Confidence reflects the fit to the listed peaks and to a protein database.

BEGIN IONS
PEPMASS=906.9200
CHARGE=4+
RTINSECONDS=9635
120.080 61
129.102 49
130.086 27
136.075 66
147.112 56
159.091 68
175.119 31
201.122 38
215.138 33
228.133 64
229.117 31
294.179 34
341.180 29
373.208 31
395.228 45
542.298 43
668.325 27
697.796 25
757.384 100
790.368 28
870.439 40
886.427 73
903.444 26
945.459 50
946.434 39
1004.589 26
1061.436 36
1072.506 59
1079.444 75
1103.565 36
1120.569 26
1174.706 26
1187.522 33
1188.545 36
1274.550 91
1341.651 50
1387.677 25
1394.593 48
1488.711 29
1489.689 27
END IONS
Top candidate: EALKDEYDDLSDLTAAQQETLSDWESQFTFK isolated at M+1, probable, 90%
Elemental formula: C159H235N37O60
Explained intensity: 68%
Bond coverage: 12 of 30
Source protein: Membrane-associated progesterone receptor component 1 (PGRMC1, O00264)
Species: Homo sapiens
Precursor neutral mass: 3623.651 Da (M+1 peak)
Marked peaks:
mz,ion
147.11,y1
294.18,y2
395.23,y3
542.30,y4
757.38,y6
886.43,y7
1072.51,y8
1187.52,y9
1274.55,y10
1488.71,y12
1079.44,b9
1394.59,b12
697.80,b12++
129.10,y1-H2O
130.09,y1-NH3
668.33,b6-H2O
1061.44,b9-H2O
1489.69,b13-H2O
201.12,int(LS)
215.14,int(LT)
229.12,int(DL)
120.08,immonium F
136.08,immonium Y
159.09,immonium W

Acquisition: Source species: Homo sapiens. Experimental condition: run type: fraction series; strain: HEK293; material: cells; dose: 1 mg peptide; fraction: 01. Proteins were digested with trypsin. The technique used to fragment the peptides was HCD.